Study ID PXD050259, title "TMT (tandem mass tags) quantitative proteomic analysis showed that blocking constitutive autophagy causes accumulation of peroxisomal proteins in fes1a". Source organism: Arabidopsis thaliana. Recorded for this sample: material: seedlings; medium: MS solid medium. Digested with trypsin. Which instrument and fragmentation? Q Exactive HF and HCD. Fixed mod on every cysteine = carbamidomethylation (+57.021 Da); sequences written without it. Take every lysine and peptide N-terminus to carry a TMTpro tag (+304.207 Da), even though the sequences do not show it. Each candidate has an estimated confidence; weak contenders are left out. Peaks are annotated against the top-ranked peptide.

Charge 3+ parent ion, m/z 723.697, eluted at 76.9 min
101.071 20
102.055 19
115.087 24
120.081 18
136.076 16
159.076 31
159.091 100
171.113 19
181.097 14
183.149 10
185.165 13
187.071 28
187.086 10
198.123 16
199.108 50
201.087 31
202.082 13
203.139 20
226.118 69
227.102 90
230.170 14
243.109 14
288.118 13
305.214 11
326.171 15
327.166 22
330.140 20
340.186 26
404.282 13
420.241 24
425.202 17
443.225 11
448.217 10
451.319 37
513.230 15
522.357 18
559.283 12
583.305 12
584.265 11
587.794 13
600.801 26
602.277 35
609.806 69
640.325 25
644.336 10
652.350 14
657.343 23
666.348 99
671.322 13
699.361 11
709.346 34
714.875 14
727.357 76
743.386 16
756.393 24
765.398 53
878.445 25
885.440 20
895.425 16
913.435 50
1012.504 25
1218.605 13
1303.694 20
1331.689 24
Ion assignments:
mz,ion
602.277,y6
420.241,b1 +D
583.305,b2 +Y
640.325,b3 +G
727.357,b4 +S
913.435,b5 +W
1012.504,b6 +V
201.087,y2-H2O
584.265,y6-H2O
709.346,b4-H2O
895.425,b5-H2O
699.361,a4
885.440,a5
288.118,int(TGE)
327.166,int(PQT)
330.140,int(SNQ)
443.225,int(SNQL)
513.230,int(PQTGE)
101.071,immonium Q
102.055,immonium E
136.076,immonium Y
159.091,immonium W
305.214,cleaved tag
Best hit: DYGSWVSNQLIPQTGEA - 0.90
Mods: only the fixed ones; Chemical formula: C90[13C]7H146N22[15N]2O32; Backbone bonds with an ion: 7 of 16; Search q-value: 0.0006; From protein: Cytochrome c oxidase subunit 2 (COX2, P93285); Protein positions: 244-260; Protein's organism: Arabidopsis thaliana